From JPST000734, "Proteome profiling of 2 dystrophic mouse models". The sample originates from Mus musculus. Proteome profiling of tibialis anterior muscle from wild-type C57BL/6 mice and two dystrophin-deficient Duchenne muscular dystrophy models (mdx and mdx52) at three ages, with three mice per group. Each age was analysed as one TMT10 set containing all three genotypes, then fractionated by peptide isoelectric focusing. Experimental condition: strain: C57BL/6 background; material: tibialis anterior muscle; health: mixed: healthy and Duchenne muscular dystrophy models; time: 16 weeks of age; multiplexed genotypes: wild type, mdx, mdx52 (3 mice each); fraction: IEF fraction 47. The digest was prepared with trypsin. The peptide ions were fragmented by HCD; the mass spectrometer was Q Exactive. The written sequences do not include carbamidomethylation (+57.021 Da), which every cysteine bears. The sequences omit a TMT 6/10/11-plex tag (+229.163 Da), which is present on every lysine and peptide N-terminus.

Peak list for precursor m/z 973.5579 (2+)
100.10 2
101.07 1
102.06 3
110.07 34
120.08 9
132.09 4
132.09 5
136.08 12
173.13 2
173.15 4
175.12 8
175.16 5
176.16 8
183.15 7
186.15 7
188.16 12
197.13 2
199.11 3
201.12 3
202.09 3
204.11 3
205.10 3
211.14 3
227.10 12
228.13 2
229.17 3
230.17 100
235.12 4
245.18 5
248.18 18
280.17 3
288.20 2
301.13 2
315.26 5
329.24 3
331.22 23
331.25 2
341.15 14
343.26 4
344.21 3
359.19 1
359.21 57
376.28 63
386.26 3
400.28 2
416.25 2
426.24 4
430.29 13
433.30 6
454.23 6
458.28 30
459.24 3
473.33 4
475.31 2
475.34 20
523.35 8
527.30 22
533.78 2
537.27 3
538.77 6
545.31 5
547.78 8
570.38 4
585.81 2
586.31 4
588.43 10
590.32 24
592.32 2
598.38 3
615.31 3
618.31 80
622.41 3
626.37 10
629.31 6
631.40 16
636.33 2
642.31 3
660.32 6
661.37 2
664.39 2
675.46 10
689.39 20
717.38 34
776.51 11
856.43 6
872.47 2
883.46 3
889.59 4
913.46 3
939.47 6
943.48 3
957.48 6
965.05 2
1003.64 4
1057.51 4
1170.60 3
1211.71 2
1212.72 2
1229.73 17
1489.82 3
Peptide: EVCVPENITSLVK
P(correct): 99%
Explained intensity: 62% | Backbone bonds with an ion: 11 of 12 | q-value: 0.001 | Protein: ABC-type organic anion transporter ABCA8B (Abca8b, Q8K440) | Taxon: Mus musculus | Order not fixed by the main ion series: P5-E6
Ions assigned: 102.06 (immonium E), 173.13 (int. SL-CO), 197.13 (int. VP), 199.11 (int. PE-CO), 201.12 (int. SL), 227.10 (int. PE), 228.13 (int. NI), 230.17 (intact tag), 331.22 (a1), 341.15 (int. PEN), 359.21 (b1), 376.28 (y1), 430.29 (a2), 454.23 (int. PENI), 458.28 (b2), 475.34 (y2), 588.43 (y3), 590.32 (a3), 618.31 (b3), 642.31 (int. PENITS), 675.46 (y4), 689.39 (a4), 717.38 (b4), 776.51 (y5), 889.59 (y6), 943.48 (b6), 965.05 (prec-NH3²⁺), 1003.64 (y7), 1057.51 (b7), 1170.60 (b8), 1211.71 (y9-H2O), 1212.72 (y9-H2O+i), 1229.73 (y9)